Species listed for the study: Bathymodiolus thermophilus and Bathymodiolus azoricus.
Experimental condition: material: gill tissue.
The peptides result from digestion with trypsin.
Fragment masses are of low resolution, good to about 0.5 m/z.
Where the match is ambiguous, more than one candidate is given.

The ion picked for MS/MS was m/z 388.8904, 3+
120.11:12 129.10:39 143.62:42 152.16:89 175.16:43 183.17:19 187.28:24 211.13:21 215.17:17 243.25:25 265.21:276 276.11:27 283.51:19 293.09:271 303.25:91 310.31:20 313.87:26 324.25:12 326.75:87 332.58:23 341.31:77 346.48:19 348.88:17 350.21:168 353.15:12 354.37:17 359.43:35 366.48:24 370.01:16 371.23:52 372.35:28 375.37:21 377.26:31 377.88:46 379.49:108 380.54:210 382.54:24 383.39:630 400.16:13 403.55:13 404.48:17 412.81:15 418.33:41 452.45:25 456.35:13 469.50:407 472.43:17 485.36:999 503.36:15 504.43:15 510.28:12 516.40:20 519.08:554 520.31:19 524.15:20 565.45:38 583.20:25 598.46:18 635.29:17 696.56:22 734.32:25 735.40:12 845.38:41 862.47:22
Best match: KVLQMFDKR (confident, 99%)
Mods: none; Molecular formula: C52H89N15O13S; Calculated mass: 1163.6485 Da; Precursor mass error: +0.7 ppm; Matched intensity: 27%; Backbone bonds with an ion: 8 of 8; Precursor neutral mass: 1163.649 Da
Annotation:
152.16	y2^2+
175.16	y1
211.13	b2-NH3
303.25	y2
341.31	b3
418.33	y3
469.50	y7^2+
519.08	y8^2+
565.45	y4
696.56	y5
862.47	b7